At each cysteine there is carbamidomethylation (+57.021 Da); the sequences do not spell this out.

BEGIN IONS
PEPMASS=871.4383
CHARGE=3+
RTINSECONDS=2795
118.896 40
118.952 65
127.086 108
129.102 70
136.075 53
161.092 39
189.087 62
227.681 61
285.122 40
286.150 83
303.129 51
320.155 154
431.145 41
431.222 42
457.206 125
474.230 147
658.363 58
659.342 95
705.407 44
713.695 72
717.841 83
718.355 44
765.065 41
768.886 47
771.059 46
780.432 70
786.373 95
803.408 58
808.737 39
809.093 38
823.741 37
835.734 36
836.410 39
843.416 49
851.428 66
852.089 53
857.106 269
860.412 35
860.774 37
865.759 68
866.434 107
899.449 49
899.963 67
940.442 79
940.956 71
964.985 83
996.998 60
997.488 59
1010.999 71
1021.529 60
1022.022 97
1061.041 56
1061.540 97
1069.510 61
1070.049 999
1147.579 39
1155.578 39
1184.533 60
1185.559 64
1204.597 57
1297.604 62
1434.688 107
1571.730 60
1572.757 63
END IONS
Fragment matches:
ion	m/z
y(1)-H2O	129.102
a(2)	161.092
b(2)	189.087
b(3)-H2O	285.122
b(5)^2	286.150
b(3)	303.129
b(4)-NH3	457.206
b(4)	474.230
b(11)^2	658.363
int. PLMIIH	705.407
y(12)^2	717.841
y(7)	780.432
y(13)^2	786.373
precursor-NH3^3	865.759
y(15)^2	899.449
y(16)^2	964.985
y(17)^2	1021.529
y(17)^2 M+1	1022.022
y(18)-H2O^2	1061.041
y(18)-NH3^2	1061.540
y(9)	1069.510
y(18)^2	1070.049
y(19)^2	1155.578
y(10)	1184.533
y(11)	1297.604
y(12)	1434.688
y(13)	1571.730
Matches:
* TSNK[Carbamyl]PLMIIHHLDECPHSQALK (0.90)
Modifications: carbamylation on K4
Precursor error: -2.6 ppm
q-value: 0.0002
Precursor neutral mass: 2611.293 Da
Order taken from the database: T1-S2, E14-C15, P16-K22

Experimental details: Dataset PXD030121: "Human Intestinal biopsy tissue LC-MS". Species: Homo sapiens. Conditions of this sample: material: colon biopsy tissue; clinical group: severe ulcerative colitis; treatment: none (no infliximab history). Cleaved with trypsin. Note that the data were acquired on Orbitrap Exploris 480 with HCD fragmentation.